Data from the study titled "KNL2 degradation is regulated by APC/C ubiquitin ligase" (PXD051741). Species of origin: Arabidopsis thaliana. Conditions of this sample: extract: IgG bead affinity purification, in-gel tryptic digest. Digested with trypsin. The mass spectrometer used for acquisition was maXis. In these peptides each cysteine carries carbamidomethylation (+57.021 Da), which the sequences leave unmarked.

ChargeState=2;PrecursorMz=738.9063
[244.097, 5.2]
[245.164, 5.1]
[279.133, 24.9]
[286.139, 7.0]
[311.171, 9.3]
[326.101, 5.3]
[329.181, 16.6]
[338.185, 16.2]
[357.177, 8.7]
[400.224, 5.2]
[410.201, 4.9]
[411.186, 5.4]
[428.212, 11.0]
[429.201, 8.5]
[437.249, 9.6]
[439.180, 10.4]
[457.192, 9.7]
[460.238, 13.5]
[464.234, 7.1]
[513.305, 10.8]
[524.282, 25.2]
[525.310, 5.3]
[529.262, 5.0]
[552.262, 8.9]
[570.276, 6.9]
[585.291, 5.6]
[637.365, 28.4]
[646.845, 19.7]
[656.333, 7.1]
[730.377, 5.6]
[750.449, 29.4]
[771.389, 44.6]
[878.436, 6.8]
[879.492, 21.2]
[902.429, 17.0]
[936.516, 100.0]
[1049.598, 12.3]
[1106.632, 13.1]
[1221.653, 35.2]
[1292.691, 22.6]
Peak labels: 338.185 (y2), 437.249 (y3), 524.282 (y4), 637.365 (y5), 750.449 (y6), 879.492 (y7), 936.516 (y8), 1049.598 (y9), 525.310 (y9++), 1106.632 (y10), 1221.653 (y11), 1292.691 (y12), 646.845 (y12++), 428.212 (b5), 410.201 (b5-H2O), 411.186 (b5-NH3), 286.139 (internal-N[Deamidated]GI), 357.177 (internal-IAN[Deamidated]G)
Ranked matches:
* AIAN[Deamidated]GIGEILSVYR [98%]
Molecular formula: C66H109N17O21; Calculated monoisotopic mass: 1475.7984 Da; Precursor mass error: -0.2 ppm; Observed mass: 1475.798 Da; Residues the ladder does not order: A1-I2, Y13-R14